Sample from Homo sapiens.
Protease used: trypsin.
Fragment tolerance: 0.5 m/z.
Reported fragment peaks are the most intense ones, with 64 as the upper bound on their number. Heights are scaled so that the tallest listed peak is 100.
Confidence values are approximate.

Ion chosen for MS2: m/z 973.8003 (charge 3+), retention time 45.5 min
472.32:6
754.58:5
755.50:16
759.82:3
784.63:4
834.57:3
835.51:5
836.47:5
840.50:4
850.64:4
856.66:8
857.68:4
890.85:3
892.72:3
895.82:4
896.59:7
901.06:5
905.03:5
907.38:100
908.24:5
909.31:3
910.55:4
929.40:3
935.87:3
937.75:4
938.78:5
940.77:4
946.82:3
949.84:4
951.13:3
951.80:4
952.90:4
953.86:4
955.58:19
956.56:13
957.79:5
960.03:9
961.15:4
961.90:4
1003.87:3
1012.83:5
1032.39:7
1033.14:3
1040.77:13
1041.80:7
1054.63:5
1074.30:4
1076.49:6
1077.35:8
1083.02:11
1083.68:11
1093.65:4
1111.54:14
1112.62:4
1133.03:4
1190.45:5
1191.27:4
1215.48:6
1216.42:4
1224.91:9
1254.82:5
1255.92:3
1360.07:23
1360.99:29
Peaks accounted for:
mz,ion
955.58,a8
755.50,y7
1111.54,b10
1040.77,y10
1083.02,b21++
1224.91,b24++
960.03,y20-H2O++
1077.35,y22-H2O++
1041.80,y10 isotope
896.59,b7
472.32,y4
1012.83,y21++
1093.65,b10-H2O
1112.62,b10 isotope
Candidate peptides: {"VEFDEEFSGAPVEGAGEEALTPSVPIN[+0.9840]K": "80%", "something unlisted": "20%"}